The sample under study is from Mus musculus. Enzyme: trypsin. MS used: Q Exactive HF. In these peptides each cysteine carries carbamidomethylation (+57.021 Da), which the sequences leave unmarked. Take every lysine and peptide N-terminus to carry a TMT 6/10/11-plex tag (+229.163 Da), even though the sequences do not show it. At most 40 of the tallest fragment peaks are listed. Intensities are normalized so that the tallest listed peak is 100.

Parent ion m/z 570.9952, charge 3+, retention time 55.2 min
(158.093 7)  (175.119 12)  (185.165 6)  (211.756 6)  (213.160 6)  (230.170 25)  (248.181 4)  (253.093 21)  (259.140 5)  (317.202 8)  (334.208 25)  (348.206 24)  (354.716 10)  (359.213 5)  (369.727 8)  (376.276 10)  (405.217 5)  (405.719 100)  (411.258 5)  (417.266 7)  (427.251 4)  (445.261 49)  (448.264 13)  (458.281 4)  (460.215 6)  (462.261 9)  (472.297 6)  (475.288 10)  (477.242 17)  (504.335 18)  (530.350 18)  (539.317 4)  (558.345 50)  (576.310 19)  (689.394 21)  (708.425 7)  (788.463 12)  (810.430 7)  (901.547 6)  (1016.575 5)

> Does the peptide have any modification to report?
No, there is none to report.

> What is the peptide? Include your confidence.
SQIHDIVLVGGSTR
Chance of being right: 0.99
Other possibilities: none close

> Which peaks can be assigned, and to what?
158.093 y1-NH3, 175.119 y1, 185.165 internal-IV-CO, 213.160 internal-IV, 230.170 whole tag, 253.093 internal-HD, 259.140 y2-NH3, 317.202 b1, 348.206 b4(2+), 405.719 b5(2+), 417.266 a2, 427.251 b2-H2O, 445.261 b2, 460.215 y5-NH3, 462.261 b6(2+), 477.242 y5, 530.350 a3, 558.345 b3, 576.310 y6, 689.394 y7, 788.463 y8, 810.430 b5, 901.547 y9, 1016.575 y10

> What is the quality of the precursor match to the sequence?
Taking 570.9949 as the calculated m/z, the error equals +0.6 ppm.

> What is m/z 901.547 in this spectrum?
The m/z 901.547 peak is y9, meaning the last 9 residues (IVLVGGSTR), charge 1+.